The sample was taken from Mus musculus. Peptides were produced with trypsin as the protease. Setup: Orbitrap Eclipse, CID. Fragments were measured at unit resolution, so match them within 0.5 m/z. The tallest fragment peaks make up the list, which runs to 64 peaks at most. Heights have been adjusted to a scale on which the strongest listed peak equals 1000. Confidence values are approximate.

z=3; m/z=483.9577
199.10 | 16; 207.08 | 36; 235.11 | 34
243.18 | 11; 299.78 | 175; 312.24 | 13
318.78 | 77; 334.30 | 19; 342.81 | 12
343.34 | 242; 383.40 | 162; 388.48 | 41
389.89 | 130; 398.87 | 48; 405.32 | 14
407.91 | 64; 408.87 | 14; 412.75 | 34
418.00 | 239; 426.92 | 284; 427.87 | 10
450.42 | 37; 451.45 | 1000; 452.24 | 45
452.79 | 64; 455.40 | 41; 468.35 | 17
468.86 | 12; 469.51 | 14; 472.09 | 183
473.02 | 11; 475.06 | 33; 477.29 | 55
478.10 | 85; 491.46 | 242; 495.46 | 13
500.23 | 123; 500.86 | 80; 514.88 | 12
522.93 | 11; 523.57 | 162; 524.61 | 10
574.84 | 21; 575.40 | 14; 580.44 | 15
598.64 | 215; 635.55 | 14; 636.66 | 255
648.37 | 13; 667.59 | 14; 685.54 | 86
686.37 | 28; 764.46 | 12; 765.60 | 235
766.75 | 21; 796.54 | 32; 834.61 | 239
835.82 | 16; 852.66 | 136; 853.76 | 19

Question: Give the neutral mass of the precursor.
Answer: 1448.851 Da, the result of (m/z minus 1.00728) times 3.

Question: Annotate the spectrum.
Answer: 451.45 -> y1; 598.64 -> y2; 299.78 -> y2^2; 685.54 -> y3; 343.34 -> y3^2; 407.91 -> y4^2; 523.57 -> b2; 636.66 -> b3; 765.60 -> b4; 383.40 -> b4^2; 852.66 -> b5; 426.92 -> b5^2; 398.87 -> y4-H2O^2; 455.40 -> y5-H2O^2; 834.61 -> b5-H2O; 418.00 -> b5-H2O^2; 491.46 -> b6-H2O^2; 478.10 -> parent-H2O^3; 524.61 -> b2 M+1; 686.37 -> y3 M+1; 766.75 -> b4 M+1; 853.76 -> b5 M+1

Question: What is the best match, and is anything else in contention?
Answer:
1. [TMTpro]-AFLESFK[TMTpro] [near certain]

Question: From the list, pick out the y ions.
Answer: y1, y2, y3 and y4.